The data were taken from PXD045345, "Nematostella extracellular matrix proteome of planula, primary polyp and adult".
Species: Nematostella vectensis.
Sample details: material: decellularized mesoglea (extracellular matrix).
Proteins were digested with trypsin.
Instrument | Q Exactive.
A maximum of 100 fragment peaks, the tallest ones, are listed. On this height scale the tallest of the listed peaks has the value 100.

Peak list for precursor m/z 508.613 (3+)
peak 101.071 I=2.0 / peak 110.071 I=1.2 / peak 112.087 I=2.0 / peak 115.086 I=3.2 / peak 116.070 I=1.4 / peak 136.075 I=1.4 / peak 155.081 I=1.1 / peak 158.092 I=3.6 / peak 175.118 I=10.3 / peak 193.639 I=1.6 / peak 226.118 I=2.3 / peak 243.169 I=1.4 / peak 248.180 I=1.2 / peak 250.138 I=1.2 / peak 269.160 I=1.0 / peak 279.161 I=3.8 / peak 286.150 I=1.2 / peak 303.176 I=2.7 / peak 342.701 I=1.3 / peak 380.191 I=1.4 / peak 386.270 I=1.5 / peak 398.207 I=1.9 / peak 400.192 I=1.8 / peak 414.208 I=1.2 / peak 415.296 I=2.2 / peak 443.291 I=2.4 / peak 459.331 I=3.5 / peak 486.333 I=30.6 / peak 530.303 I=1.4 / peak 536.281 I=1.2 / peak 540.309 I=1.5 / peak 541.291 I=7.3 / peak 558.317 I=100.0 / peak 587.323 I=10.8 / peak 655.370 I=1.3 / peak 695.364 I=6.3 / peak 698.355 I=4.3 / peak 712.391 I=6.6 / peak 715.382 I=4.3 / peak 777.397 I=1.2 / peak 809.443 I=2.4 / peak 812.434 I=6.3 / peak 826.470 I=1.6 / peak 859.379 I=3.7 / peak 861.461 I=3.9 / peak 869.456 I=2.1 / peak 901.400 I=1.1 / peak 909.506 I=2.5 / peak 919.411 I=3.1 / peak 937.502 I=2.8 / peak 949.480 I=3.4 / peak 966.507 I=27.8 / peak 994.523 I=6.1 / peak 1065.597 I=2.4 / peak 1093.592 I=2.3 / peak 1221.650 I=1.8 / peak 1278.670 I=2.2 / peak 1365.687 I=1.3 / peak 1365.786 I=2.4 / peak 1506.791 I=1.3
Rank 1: [+229.1629]-RGDPGPQGVQGAR 0.99
Modifications: a TMT 6/10/11-plex tag on the N-terminus
Calculated monoisotopic mass: 1522.8167 Da
Matched intensity: 77%
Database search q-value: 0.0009
Observed mass: 1522.817 Da
Stretches of unproven order: none
Fragment ions:
* 101.07 = immonium Q
* 112.09 = immonium R-17
* 155.08 = internal PG
* 158.09 = y1-17
* 175.12 = y1
* 193.64 = b1^2
* 226.12 = internal PQ
* 286.15 = y3-17
* 303.18 = y3
* 380.19 = y12^3
* 386.27 = b1
* 398.21 = y8-17^2
* 414.21 = y4-17
* 415.30 = a2
* 443.29 = b2
* 530.30 = y5
* 536.28 = internal PGPQGV
* 540.31 = b3-18
* 541.29 = b3-17
* 558.32 = b3
* 587.32 = y6
* 655.37 = b4
* 695.36 = b5-17
* 698.36 = y7-17
* 712.39 = b5
* 715.38 = y7
* 809.44 = b6
* 812.43 = y8
* 869.46 = y9
* 909.51 = a7
* 937.50 = b7
* 949.48 = y10-17
* 966.51 = y10
* 994.52 = b8
* 1065.60 = a9
* 1093.59 = b9
* 1221.65 = b10
* 1278.67 = b11